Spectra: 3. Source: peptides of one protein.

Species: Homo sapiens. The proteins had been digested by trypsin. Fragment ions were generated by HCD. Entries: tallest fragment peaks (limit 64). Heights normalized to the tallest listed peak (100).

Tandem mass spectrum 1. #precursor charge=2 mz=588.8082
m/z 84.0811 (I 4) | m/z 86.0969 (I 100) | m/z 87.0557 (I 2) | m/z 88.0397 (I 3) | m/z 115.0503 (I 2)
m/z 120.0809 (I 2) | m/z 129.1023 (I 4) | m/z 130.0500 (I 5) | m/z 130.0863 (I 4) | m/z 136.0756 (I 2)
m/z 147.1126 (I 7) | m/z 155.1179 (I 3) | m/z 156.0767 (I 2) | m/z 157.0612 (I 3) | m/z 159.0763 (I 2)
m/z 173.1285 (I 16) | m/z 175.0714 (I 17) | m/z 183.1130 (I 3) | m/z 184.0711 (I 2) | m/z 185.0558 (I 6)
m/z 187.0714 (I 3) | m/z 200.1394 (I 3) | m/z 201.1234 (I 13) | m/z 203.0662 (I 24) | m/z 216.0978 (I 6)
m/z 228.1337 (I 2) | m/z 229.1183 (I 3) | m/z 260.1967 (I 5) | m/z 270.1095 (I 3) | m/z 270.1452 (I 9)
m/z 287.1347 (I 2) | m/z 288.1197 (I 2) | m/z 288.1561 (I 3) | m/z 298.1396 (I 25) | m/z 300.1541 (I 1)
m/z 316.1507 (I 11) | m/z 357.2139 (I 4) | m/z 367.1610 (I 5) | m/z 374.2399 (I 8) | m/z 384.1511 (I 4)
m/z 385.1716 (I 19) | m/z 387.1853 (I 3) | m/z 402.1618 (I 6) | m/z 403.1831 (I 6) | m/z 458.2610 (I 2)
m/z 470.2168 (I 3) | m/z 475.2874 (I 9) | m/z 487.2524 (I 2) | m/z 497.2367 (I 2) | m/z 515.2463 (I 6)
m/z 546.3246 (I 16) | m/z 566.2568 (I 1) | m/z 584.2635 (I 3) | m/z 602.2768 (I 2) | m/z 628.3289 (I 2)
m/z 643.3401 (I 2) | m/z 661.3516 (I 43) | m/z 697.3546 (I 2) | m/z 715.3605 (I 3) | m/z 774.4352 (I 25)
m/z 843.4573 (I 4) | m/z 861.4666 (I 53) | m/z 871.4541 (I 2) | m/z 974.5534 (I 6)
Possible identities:
#1 DSLSIN[Deamidated]ATNIK: high
Fragment ions: 84.08: immonium K-NH3, 86.10: immonium L/I, 87.06: immonium N, 88.04: a1, 129.10: y1-H2O, 130.09: y1-NH3, 147.11: y1, 159.08: internal N[Deamidated]A-CO, 173.13: internal SL-CO, 175.07: a2, 183.11: internal SL-H2O, 185.06: b2-H2O, 187.07: internal N[Deamidated]A, 200.14: internal NI-CO, 201.12: internal SL, 203.07: b2, 216.10: internal TN, 228.13: internal NI, 229.12: internal IN[Deamidated], 260.20: y2, 270.11: internal N[Deamidated]AT-H2O, 287.13: internal ATN, 288.12: internal N[Deamidated]AT, 288.16: a3, 298.14: b3-H2O, 300.15: internal IN[Deamidated]A, 316.15: b3, 357.21: y3-NH3, 374.24: y3, 385.17: b4-H2O, 387.19: internal SIN[Deamidated]A, 402.16: internal N[Deamidated]ATN, 403.18: b4, 458.26: y4-NH3, 475.29: y4, 546.32: y5, 643.34: y6-H2O, 661.35: y6, 774.44: y7, 843.46: y8-H2O, 861.47: y8, 974.55: y9

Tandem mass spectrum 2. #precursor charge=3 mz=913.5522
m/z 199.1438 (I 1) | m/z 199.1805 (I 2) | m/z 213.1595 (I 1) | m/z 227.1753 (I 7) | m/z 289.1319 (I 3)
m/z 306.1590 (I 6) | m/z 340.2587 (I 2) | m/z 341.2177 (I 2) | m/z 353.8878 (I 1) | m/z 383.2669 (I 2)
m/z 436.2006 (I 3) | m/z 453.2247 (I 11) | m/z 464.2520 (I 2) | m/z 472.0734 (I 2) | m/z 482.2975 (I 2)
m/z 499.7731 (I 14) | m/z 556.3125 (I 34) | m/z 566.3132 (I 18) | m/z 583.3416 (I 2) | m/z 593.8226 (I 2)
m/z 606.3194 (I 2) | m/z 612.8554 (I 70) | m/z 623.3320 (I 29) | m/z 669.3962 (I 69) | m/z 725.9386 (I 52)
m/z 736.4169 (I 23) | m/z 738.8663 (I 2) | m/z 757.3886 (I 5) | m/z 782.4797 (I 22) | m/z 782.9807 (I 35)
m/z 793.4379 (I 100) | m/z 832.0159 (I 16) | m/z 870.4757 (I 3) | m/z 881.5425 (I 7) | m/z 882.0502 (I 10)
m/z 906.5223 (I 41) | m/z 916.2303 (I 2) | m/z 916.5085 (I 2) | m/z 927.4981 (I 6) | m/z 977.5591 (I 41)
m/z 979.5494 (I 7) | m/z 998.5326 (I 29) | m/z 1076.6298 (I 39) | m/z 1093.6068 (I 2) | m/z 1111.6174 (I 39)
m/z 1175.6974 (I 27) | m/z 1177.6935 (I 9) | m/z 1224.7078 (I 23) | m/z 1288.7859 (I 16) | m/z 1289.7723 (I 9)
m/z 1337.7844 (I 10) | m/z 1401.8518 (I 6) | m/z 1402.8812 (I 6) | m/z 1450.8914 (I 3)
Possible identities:
#1 IPSIATGMVGALLLLLVVALGIGLFMR: high
Fragment ions: 199.14: internal VV, 199.18: internal LL-CO, 213.16: internal LV, 227.18: internal LL, 289.13: y2-NH3, 306.16: y2, 340.26: internal LLL, 341.22: internal VGAL, 383.27: internal LVVA, 436.20: y3-NH3, 453.22: y3, 482.30: b5, 566.31: y4, 583.34: b6, 623.33: y5, 736.42: y6, 793.44: y7, 870.48: b9, 906.52: y8, 927.50: b10, 977.56: y9, 998.53: b11, 1076.63: y10, 1093.61: b12-H2O, 1111.62: b12, 1175.70: y11, 1224.71: b13, 1288.79: y12, 1337.78: b14, 1401.85: y13

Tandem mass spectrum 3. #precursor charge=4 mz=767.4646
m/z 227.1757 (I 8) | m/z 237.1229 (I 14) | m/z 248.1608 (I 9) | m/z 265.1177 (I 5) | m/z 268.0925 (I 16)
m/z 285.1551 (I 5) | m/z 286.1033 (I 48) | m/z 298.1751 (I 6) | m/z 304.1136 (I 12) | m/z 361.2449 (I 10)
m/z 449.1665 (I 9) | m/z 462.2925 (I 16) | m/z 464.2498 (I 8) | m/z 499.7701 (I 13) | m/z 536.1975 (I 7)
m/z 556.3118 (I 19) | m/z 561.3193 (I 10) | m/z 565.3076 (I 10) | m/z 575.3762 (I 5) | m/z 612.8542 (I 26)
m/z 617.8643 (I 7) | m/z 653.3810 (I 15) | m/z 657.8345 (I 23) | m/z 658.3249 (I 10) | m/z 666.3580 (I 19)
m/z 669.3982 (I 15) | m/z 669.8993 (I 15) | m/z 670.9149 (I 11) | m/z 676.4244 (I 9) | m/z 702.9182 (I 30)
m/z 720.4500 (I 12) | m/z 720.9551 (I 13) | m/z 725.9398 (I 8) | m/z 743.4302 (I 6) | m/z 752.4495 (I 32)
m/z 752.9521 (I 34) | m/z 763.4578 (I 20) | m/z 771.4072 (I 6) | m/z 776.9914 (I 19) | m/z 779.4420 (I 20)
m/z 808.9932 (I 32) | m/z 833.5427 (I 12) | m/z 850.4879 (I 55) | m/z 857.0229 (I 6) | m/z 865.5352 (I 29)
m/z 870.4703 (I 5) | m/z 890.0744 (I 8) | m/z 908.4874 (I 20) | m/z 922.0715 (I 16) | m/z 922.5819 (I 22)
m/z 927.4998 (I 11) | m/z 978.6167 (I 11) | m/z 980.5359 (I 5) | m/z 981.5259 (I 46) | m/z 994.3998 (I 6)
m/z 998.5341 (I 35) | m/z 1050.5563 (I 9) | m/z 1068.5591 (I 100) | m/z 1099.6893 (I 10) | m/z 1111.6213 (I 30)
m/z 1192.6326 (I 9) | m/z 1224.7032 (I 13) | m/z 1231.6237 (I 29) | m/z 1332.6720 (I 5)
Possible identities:
#1 IPSIATGMVGALLLLLVVALGIGLFM[Oxidation]RRR: fairly high
#2 PISIATGMVGALLLLLVVALGIGLFM[Oxidation]RRR: very low
The order of two neighbouring residues is in doubt.
Fragment ions, assuming the first: 298.18: b3, 561.32: y9 2+, 617.86: y10 2+, 653.38: y11 2+, 670.91: y12-CH4SO 2+, 702.92: y12 2+, 720.45: y13-CH4SO 2+, 720.96: y13-CH4SO 2+ 13C, 752.45: y13 2+, 752.95: y13 2+ 13C, 771.41: b8, 776.99: y14-CH4SO 2+, 808.99: y14 2+, 857.02: y15-NH3 2+, 865.54: y15 2+, 870.47: b9, 890.07: y16-CH4SO 2+, 922.07: y16 2+, 927.50: b10, 978.62: y17 2+, 980.54: b11-H2O, 998.53: b11, 1111.62: b12, 1224.70: b13

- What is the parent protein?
  Epidermal growth factor receptor (EGFR, P00533).

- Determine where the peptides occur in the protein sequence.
  DSLSINATNIK (347-357), IPSIATGMVGALLLLLVVALGIGLFMR (643-669), IPSIATGMVGALLLLLVVALGIGLFMRRR (643-671).

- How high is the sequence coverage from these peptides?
  3% of the protein: 40 of 1210 residues.